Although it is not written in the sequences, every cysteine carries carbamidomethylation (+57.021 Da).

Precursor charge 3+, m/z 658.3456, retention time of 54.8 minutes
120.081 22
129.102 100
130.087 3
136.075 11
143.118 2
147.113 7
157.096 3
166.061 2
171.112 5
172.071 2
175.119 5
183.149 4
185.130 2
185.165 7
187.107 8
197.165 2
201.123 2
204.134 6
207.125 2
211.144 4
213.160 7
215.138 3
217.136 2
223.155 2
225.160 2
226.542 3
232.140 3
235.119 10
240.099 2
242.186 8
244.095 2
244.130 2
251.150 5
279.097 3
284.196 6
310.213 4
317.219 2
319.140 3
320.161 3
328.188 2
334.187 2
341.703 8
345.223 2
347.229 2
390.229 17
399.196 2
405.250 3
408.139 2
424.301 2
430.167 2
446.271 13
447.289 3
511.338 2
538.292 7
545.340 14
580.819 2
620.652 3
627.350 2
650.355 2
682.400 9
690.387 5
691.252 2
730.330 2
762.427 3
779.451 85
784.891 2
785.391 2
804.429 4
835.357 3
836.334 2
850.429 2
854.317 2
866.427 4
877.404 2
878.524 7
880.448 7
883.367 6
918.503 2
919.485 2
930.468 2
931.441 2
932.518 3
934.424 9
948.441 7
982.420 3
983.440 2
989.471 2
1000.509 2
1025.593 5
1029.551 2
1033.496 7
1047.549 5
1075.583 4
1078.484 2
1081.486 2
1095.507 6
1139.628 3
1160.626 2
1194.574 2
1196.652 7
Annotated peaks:
  779.45 y7
  120.08 Imm-F
  390.23 y7²⁺
  545.34 y5
  446.27 y4
  136.08 Imm-Y
  235.12 int. PH
  682.40 y6
  341.70 y6²⁺
  242.19 b2
  878.52 y8
  948.44 b8
  1196.65 y11
  1095.51 b9
  171.11 int. LG
  1025.59 y9
  175.12 y1
  866.43 y15²⁺
  620.65 y16³⁺
  279.10 int. YD
  232.14 y2
  215.14 int. TL
  405.25 b3
  762.43 y7-NH3
  1139.63 y10
  319.14 int. GNF
  207.13 int. PH-CO
  143.12 int. LG-CO
  345.22 y3
  1194.57 b10
  785.39 y14²⁺ isotope
  1078.48 b9-NH3
  334.19 int. VPH
  225.16 b2-NH3
  784.89 y14²⁺
  408.14 int. YDE
  201.12 int. VT
  930.47 y16²⁺
  172.07 int. GN
Sequence: IKYDEQGNFVPHVTLGR - secure, 99%
Explained intensity: 50%
Source protein: RNA 2',3'-cyclic phosphodiesterase (Ferpe_1650, H9UDW5)
Order not shown by the fragments: D4-Q6

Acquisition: The specimen is from Fervidobacterium pennivorans DSM 9078. The sample: strain: DSM 9078; genome: CP003260. The protein sample was treated with trypsin for digestion. Spectra from Orbitrap Exploris 480.